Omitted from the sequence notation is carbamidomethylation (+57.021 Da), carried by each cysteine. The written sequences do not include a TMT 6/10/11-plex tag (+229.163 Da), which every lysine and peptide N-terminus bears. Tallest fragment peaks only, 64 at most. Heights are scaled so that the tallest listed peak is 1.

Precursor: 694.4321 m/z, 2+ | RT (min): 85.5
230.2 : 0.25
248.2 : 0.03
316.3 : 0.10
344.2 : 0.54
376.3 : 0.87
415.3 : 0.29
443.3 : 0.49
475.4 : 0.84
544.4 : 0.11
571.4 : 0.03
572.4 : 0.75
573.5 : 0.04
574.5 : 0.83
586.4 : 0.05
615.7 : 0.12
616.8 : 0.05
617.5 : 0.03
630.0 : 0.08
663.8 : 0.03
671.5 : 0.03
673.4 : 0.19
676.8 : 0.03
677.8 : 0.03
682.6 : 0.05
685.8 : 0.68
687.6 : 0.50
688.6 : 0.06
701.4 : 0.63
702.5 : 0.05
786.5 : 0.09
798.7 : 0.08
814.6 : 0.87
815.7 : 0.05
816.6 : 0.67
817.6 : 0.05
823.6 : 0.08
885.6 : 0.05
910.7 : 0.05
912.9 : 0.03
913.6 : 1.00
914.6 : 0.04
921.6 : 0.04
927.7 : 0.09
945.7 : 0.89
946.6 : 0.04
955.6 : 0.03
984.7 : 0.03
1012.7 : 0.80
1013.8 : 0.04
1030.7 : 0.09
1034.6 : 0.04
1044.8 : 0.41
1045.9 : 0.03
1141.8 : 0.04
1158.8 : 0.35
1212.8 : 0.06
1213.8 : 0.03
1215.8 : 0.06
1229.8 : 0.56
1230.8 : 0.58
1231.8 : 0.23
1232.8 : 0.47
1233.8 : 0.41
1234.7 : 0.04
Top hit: NVEEIVVK, probability 99%
Modified residues: only the fixed ones; Formula: C57[13C]8H112N12[15N]2O18; Matched intensity: 75%; Backbone bonds with an ion: 7 of 7; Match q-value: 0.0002; Order taken from the database: none
Peak assignments: 913.6: b6, 945.7: y6, 376.3: y1, 814.6: b5, 475.4: y2, 574.5: y3, 1012.7: b7, 572.4: b3, 685.8: parent-H2O(2+), 816.6: y5, 701.4: b4, 344.2: b1, 687.6: y4, 443.3: b2, 1044.8: y7, 415.3: a2, 673.4: a4, 544.4: a3, 316.3: a1, 786.5: a5, 927.7: y6-H2O, 798.7: y5-H2O, 688.6: y4 13C, 815.7: b5 13C, 885.6: a6, 817.6: y5 13C, 702.5: b4 13C, 946.6: y6 13C, 573.5: b3 13C, 1013.8: b7 13C, 914.6: b6 13C, 1045.9: y7 13C, 984.7: a7

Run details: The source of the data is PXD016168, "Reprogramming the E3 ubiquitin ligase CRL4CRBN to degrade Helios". Origin (species): Homo sapiens. Sample conditions: run type: fraction series; strain: Jurkat; material: cells; health: T-cell acute lymphoblastic leukemia cell line; time: 4 hours; tmt channels: vehicle (DMSO) x3, ALV1 1 µM, ALV2 1 µM; fraction: 16. The protease used was trypsin. Fragment spectra were generated by CID and measured on Orbitrap Fusion Lumos. Low-resolution MS/MS; allow 0.5 m/z on fragment masses.